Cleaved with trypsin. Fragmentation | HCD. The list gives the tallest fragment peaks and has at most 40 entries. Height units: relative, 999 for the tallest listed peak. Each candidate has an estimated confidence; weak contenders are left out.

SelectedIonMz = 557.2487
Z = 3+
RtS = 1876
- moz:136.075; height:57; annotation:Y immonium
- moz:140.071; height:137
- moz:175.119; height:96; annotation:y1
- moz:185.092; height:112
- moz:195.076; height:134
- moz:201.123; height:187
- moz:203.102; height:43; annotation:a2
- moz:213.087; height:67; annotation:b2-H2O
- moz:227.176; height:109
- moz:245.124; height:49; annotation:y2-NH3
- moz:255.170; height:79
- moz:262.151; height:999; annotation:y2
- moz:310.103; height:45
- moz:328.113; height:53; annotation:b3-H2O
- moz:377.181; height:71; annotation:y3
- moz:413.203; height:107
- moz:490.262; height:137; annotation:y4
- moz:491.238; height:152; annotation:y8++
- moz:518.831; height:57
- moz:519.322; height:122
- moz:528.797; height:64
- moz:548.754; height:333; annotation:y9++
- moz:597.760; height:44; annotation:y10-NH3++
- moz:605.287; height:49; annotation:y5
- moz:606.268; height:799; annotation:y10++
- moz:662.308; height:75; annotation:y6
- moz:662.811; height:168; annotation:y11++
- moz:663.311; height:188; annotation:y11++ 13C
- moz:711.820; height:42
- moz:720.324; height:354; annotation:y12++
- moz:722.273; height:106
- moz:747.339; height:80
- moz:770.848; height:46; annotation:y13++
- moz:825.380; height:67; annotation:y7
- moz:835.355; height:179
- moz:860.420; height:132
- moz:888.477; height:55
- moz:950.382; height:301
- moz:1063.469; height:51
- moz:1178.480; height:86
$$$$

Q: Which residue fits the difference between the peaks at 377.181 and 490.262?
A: For a gap of 113.081, the match is leucine or isoleucine (L/I), with residue mass 113.084.

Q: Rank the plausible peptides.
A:
1. ETDIDDRYGDLDSR | almost certain